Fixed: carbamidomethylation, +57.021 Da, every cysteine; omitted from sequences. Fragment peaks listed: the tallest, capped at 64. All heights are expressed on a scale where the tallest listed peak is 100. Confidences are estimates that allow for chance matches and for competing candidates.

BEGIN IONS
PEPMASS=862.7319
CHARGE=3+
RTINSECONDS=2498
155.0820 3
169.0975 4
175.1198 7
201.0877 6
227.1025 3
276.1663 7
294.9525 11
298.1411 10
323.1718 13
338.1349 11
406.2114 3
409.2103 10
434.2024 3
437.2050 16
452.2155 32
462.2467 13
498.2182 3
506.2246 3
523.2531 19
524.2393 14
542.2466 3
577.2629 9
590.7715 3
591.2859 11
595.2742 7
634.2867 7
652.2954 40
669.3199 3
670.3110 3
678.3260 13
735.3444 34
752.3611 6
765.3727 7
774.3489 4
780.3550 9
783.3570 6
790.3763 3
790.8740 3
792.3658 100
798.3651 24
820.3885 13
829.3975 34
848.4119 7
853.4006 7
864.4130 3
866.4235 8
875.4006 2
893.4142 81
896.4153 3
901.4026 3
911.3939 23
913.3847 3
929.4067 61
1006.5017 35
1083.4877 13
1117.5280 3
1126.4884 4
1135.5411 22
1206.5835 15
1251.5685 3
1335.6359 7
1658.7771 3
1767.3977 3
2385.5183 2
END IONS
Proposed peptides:
- EPEVSAGQMPGPAEAELTGGSEWTR [0.99]
PTMs: none; Molecular formula: C109H168N30O41S; Calculated mass: 2585.1704 Da; Share of listed intensity explained: 86%; Observed mass: 2585.174 Da
Assigned peaks:
- y1, 175.1198
- y2, 276.1663
- y3, 462.2467
- y4, 591.2859
- y5, 678.3260
- y6, 735.3444
- y7, 792.3658
- y8, 893.4142
- y9, 1006.5017
- y10, 1135.5411
- y11, 1206.5835
- y12, 1335.6359
- y14 2+, 752.3611
- y16 2+, 829.3975
- b2, 227.1025
- b5, 542.2466
- b7, 670.3110
- b8, 798.3651
- b9, 929.4067
- b11, 1083.4877
- b13, 1251.5685
- y7-H2O, 774.3489
- y8-H2O, 875.4006
- y10-H2O, 1117.5280
- y16-H2O 2+, 820.3885
- b3-H2O, 338.1349
- b4-H2O, 437.2050
- b5-H2O, 524.2393
- b6-H2O, 595.2742
- b7-H2O, 652.2954
- b8-H2O, 780.3550
- b9-H2O, 911.3939
- PG internal, 155.0820
- PA internal, 169.0975
- AE internal, 201.0877
- PAE internal, 298.1411
- PGPA internal, 323.1718
- PGPAE internal, 452.2155
- PAEAE internal, 498.2182
- PGPAEA internal, 523.2531

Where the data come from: Sample origin: Homo sapiens. The sample was digested using trypsin. The data were collected using HCD fragmentation.